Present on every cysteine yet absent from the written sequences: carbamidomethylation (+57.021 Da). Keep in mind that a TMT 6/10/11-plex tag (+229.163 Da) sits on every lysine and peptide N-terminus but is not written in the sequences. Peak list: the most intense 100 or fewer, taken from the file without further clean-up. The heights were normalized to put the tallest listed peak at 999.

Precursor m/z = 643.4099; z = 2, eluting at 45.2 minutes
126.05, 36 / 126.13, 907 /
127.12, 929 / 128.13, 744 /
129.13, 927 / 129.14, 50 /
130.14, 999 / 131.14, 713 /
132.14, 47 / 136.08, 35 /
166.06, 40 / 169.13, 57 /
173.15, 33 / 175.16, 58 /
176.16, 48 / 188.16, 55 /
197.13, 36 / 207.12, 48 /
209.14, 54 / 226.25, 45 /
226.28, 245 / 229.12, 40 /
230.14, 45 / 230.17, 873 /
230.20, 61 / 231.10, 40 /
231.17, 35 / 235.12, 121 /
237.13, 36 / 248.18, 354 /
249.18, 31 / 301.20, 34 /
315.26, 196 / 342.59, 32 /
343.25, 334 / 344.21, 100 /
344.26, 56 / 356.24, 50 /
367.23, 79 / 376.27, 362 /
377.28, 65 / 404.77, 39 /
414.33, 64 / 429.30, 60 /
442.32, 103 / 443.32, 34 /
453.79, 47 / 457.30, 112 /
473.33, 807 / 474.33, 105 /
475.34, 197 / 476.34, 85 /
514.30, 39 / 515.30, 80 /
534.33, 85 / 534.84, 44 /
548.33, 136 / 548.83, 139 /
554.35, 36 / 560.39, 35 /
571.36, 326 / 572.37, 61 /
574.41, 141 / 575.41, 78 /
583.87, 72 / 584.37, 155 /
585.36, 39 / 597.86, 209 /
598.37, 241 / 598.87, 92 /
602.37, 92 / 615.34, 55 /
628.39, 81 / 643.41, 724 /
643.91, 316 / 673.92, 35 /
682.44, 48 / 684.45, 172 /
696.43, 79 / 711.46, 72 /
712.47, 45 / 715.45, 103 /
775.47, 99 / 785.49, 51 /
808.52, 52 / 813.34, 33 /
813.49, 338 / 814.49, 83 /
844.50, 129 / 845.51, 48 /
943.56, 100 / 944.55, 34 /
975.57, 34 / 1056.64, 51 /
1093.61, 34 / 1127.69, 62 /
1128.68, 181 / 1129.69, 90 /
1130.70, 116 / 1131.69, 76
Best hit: LVELEPK
Match probability: 99%
Modifications: only the fixed ones
Molecular formula: C54[13C]8H106N10[15N]2O16
Bonds covered: 6 of 6
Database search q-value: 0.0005
Protein: Non-structural maintenance of chromosomes element 3 homolog (NSMCE3, Q96MG7)
Location: 142-148
Protein's organism: Homo sapiens
Ions assigned: 126.13 tag reporter, 127.12 tag reporter, 128.13 tag reporter, 129.13 tag reporter, 129.14 tag reporter, 130.14 tag reporter, 131.14 tag reporter, 132.14 tag reporter M+1, 230.17 tag ion, 231.17 tag ion M+1, 315.26 a1+, 343.25 b1+, 344.26 b1+ M+1, 376.27 y1+, 377.28 y1+ M+1, 414.33 a2+, 442.32 b2+, 443.32 b2+ M+1, 473.33 y2+, 474.33 y2+ M+1, 571.36 b3+, 572.37 b3+ M+1, 584.37 y3-H2O+, 602.37 y3+, 643.41 precursor++, 643.91 precursor++ M+1, 684.45 b4+, 715.45 y4+, 813.49 b5+, 814.49 b5+ M+1, 844.50 y5+, 845.51 y5+ M+1, 943.56 y6+, 944.55 y6+ M+1

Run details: The sample derives from Homo sapiens. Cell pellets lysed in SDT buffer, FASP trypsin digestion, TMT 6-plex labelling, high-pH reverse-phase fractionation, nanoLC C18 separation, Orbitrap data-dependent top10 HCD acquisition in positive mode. The protease used was trypsin. Instrument: Orbitrap Fusion; fragmentation: HCD.